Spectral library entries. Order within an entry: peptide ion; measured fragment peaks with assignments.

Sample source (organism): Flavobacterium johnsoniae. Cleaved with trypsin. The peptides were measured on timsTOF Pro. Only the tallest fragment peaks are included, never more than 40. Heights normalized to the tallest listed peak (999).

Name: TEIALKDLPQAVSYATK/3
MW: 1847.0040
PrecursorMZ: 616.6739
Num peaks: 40
231.095 174 b2
344.179 75 b3
415.216 80 b4
475.785 50
541.332 206
555.314 140 b10^2
569.292 241 y5
569.311 83
604.993 52
654.417 116
660.863 165 y12^2
661.361 199 y12^2 M+1
668.356 455 y6
739.400 451 y7
751.471 77
766.449 112
768.494 62
771.420 144 b7
809.465 532 y15^2
819.895 62
831.442 77
849.434 68
850.427 77 y8-NH3
851.532 53
867.456 190 y8
868.477 61
874.501 55
884.510 199 b8
884.528 48
885.502 75
947.482 75 y9-NH3
964.509 711 y9
1180.656 48 b11
1433.798 244 y13
1485.798 51
1504.836 516 y14
1600.893 205 y15-NH3
1617.919 999 y15
1831.016 126
1848.007 205 prec
Chance of being right: 0.99

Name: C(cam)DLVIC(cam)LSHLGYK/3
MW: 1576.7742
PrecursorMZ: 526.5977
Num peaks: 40
226.083 165
230.610 150
251.149 161 int HL
276.063 625 b2
367.196 121 y3
389.150 385 b3
424.201 121
425.131 142
467.634 150
472.148 127
480.282 186 y4
484.731 157
487.203 121
488.221 190 b4
489.250 232 y8^2
500.285 184
520.599 383 prec-H2O^3
545.788 311 y9^2
546.288 360 y9^2 M+1
549.186 151
558.270 190
575.302 157
594.828 173
595.354 128
595.821 228
611.296 161
617.335 188 y5
618.343 245
623.782 136
626.308 117
651.869 269 y11^2
668.306 136
704.376 542 y6
709.878 130
710.396 240
817.460 362 y7
977.486 999 y8
979.499 138
1090.580 203 y9
1559.773 824
Chance of being right: 0.99

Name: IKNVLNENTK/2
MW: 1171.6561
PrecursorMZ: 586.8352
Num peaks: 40
232.142 28
307.695 34
342.208 48
356.233 76 b3
370.209 34
456.207 51
464.745 75
485.284 28
504.260 30
510.217 53
519.236 42
521.785 66 y9-NH3^2
522.280 85
530.292 174 y9^2
535.776 30
553.581 44
567.743 32
568.834 30
578.327 49 prec-NH3^2
605.290 157 y5
607.307 93
694.318 53
694.338 62
701.368 28
718.373 257 y6
729.405 50
769.398 36
817.442 88 y7
819.426 46
827.423 29
831.354 51
857.440 43
913.477 42 y8-H2O
925.515 75 b8
928.486 135
931.484 385 y8
1070.539 43
1154.607 96
1171.607 730
1172.666 999 prec
Chance of being right: 0.99